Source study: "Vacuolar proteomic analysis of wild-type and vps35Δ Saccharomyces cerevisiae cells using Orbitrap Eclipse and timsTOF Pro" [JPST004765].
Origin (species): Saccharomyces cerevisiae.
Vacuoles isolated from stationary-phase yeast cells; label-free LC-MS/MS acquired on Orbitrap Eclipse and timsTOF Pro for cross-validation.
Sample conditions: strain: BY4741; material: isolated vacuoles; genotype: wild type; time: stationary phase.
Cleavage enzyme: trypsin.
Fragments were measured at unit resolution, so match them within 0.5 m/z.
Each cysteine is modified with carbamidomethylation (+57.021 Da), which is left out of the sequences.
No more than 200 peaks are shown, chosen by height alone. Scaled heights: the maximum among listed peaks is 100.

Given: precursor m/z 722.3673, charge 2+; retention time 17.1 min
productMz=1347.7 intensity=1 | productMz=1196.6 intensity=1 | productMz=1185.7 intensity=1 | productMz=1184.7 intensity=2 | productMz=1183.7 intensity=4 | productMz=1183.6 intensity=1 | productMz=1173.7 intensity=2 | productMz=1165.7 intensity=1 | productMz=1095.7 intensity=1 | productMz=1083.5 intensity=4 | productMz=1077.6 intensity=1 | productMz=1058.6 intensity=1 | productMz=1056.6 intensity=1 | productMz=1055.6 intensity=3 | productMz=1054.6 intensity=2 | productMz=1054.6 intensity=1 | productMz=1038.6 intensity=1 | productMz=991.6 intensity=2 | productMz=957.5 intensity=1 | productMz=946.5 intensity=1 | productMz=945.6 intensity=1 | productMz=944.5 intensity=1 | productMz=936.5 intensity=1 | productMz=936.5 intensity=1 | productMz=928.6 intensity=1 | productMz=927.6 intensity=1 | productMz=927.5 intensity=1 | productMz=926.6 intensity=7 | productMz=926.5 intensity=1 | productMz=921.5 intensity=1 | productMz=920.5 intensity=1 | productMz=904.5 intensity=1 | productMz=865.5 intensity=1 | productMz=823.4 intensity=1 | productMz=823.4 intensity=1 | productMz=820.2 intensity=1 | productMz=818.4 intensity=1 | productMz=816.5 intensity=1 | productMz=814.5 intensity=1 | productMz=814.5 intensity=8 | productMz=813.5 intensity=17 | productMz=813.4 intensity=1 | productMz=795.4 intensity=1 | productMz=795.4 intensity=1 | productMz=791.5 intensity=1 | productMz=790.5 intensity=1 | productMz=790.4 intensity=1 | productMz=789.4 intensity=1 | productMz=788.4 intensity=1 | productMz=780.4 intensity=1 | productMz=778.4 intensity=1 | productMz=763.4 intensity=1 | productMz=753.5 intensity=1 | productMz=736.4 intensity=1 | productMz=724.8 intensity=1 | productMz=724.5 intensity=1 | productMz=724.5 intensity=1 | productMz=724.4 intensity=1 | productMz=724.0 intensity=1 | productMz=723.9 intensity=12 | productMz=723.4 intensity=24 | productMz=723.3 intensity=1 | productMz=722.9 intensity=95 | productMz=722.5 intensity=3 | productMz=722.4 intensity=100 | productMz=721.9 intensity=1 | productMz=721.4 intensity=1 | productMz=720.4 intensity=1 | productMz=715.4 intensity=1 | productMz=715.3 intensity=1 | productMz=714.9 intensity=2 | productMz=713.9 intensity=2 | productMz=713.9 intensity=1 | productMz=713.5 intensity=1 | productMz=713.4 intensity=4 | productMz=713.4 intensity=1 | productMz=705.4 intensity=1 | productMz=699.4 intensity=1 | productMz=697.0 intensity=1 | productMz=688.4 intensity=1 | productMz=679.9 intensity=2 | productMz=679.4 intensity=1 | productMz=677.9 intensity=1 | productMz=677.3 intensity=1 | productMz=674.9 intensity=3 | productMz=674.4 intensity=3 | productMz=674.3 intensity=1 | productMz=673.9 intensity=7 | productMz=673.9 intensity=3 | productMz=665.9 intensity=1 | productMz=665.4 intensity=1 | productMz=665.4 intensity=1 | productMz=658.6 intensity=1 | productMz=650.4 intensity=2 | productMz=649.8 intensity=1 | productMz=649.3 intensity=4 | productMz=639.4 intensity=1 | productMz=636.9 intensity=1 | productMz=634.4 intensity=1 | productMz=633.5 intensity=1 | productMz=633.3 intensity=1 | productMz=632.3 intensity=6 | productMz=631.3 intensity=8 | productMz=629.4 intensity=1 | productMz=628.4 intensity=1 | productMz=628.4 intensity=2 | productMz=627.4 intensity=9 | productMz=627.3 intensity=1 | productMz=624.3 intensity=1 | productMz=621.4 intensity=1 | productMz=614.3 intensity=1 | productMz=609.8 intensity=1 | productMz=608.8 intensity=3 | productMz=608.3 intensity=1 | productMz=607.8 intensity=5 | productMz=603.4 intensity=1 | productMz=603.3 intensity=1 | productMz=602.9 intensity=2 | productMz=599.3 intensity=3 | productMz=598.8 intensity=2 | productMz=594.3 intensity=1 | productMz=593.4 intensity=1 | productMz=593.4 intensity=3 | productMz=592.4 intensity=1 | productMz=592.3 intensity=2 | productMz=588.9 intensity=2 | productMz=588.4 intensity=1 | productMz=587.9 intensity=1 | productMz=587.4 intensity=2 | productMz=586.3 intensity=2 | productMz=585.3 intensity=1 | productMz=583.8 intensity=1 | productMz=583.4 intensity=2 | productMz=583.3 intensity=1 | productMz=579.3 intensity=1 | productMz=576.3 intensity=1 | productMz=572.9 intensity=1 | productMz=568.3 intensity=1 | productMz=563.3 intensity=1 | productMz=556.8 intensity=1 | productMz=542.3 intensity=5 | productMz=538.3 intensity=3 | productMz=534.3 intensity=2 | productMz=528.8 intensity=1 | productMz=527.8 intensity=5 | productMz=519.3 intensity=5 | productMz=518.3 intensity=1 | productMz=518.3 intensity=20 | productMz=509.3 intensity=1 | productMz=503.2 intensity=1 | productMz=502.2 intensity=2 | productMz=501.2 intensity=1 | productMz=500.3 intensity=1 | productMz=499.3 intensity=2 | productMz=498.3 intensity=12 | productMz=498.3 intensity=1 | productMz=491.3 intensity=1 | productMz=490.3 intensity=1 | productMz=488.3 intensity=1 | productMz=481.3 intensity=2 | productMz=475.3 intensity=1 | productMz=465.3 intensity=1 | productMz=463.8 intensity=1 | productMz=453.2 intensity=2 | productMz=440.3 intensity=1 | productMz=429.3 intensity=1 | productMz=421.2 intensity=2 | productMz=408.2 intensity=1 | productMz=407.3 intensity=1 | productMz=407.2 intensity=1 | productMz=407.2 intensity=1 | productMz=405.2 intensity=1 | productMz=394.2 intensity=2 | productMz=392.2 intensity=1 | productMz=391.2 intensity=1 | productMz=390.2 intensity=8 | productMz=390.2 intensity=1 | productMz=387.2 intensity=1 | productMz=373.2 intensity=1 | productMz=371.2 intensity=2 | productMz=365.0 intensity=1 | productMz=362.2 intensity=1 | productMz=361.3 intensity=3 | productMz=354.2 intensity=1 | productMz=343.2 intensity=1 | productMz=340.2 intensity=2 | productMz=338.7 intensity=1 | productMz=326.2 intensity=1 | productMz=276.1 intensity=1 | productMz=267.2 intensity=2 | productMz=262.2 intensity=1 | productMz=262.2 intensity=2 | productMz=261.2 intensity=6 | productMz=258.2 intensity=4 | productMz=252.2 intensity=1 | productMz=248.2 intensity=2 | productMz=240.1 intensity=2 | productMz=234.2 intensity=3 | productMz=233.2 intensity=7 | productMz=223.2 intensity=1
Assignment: PYEQIWEHLTK [secure, 99%]
Modified residues: none
Formula: C68H98N16O19
Precursor mass error: +0.4 ppm
Explained intensity: 27%
Backbone bonds with an ion: 10 of 10
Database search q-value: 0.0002
From protein: Putative Xaa-Pro aminopeptidase FRA1 (FRA1, Q07825)
Position in protein: 387-397
Measured neutral mass: 1442.720 Da
Identified fragments:
m/z 233.2: a2
m/z 248.2: y2
m/z 261.2: b2
m/z 343.2: y3-H2O
m/z 361.3: y3
m/z 390.2: b3
m/z 391.2: b3 isotope
m/z 481.3: y4-NH3
m/z 490.3: a4
m/z 498.3: y4
m/z 499.3: y4 isotope
m/z 501.2: b4-NH3
m/z 518.3: b4
m/z 527.8: y8²⁺
m/z 542.3: b8²⁺
m/z 592.3: y9²⁺
m/z 598.8: b9²⁺
m/z 614.3: b5-NH3
m/z 627.4: y5
m/z 628.4: y5 isotope
m/z 631.3: b5
m/z 649.3: b10²⁺
m/z 673.9: y10²⁺
m/z 713.4: precursor-H2O²⁺
m/z 795.4: y6-H2O
m/z 813.5: y6
m/z 814.5: y6 isotope
m/z 926.6: y7
m/z 927.5: y7 isotope
m/z 946.5: b7
m/z 1054.6: y8
m/z 1083.5: b8
m/z 1165.7: y9-H2O
m/z 1183.7: y9
m/z 1184.7: y9 isotope
m/z 1196.6: b9